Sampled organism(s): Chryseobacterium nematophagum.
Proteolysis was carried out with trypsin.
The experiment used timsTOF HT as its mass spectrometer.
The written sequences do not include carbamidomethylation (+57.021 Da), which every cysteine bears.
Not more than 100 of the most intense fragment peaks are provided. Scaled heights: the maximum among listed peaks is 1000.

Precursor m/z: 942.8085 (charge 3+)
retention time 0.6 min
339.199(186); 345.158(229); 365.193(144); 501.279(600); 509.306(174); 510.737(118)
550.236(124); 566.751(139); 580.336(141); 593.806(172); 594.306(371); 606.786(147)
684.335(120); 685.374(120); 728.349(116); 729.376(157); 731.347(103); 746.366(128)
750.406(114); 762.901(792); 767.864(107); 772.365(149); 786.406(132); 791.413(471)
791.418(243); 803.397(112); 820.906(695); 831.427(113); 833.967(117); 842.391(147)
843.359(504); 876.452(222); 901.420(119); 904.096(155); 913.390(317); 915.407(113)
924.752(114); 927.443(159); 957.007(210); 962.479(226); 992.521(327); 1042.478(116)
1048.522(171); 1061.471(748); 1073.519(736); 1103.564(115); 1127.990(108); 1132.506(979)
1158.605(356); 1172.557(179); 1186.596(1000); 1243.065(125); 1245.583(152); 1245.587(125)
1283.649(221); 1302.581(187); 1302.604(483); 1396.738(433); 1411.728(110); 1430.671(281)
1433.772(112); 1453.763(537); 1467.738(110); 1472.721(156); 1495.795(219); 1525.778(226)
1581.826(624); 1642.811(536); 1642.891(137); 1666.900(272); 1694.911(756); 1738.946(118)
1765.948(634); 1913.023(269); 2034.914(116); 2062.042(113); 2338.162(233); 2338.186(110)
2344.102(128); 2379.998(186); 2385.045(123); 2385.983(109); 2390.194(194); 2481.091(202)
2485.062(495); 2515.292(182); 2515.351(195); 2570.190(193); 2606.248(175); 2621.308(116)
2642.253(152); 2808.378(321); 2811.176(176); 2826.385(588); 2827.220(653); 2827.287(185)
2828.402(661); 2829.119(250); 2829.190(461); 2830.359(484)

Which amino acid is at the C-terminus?
Arginine (R)

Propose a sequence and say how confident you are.
- FYGGHGIVGGQIPLGAGIAFADQYFDR (confidence 99%)

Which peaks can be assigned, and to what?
{"1186.596": "b12+", "1132.506": "y9+", "762.901": "b16++", "1694.911": "b18+", "1061.471": "y8+", "1073.519": "b11+", "820.906": "y15++", "1765.948": "b19+", "1581.826": "b17+", "2826.385": "p+", "1453.763": "b15+", "843.359": "y6+", "1302.604": "y11+", "791.413": "b17++", "1396.738": "b14+", "1158.605": "a12+", "992.521": "b21++", "1430.671": "y13+", "1666.900": "a18+", "1913.023": "b20+", "1283.649": "b13+", "957.007": "b20++", "2390.194": "b24+", "509.306": "internal-PLGAGI", "593.806": "b12++", "927.443": "b10-H2O+", "365.193": "internal-GHGI", "566.751": "y9++", "1245.587": "y10+", "728.349": "y5+", "831.427": "b8+"}

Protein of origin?
Pyruvate dehydrogenase E1 component subunit alpha (pdhA, A0A3M7LD74), residues 111 to 137.

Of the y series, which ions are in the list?
y5, y6, y8, y9, y10, y11, y13 and y15.